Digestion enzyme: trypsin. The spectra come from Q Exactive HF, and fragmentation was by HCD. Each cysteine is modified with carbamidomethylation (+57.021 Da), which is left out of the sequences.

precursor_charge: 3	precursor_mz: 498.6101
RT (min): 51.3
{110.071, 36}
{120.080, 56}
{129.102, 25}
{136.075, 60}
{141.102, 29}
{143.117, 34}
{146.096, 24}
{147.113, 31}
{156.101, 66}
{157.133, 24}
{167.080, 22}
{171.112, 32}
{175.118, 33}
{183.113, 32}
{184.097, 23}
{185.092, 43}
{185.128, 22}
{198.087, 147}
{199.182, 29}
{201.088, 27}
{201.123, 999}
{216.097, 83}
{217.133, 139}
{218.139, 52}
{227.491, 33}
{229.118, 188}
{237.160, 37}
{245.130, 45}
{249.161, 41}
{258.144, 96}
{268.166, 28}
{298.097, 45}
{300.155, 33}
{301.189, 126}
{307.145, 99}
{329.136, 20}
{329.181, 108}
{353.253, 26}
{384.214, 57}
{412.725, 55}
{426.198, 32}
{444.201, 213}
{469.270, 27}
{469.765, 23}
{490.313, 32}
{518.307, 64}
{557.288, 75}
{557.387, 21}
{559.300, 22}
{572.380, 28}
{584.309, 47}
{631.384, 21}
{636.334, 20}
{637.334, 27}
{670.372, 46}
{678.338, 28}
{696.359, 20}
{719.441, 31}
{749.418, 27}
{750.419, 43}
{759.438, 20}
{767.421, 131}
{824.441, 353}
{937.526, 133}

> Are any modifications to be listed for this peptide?
Negative.

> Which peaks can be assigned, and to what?
147.113  y1
307.145  y2
767.421  y6
384.214  y6^2
412.725  y7^2
469.270  y8^2
229.118  b2
300.155  b3
444.201  b5
557.288  b6
670.372  b7
824.441  b9
937.526  b10
129.102  y1-H2O
426.198  b5-H2O
201.123  a2
143.117  internal GL-CO
157.133  internal IA-CO
171.112  internal GL
185.128  internal IA
198.087  internal ASG-H2O
216.097  internal ASG
258.144  internal SGL
268.166  internal IGP
298.097  internal HC
329.181  internal IASG
110.071  imm H

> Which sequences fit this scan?
  DIASGLIGPLIHCK - almost certain

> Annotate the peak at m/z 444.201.
You are looking at b5 at m/z 444.201, which corresponds to the first 5 residues (DIASG), charge 1+.

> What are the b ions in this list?
b2, b3, b5, b6, b7, b9 and b10.

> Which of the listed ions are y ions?
y1, y2, y6, y7 and y8.

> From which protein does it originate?
ferroxidase (CP, A0A3Q1NJB1), residues 188 to 201.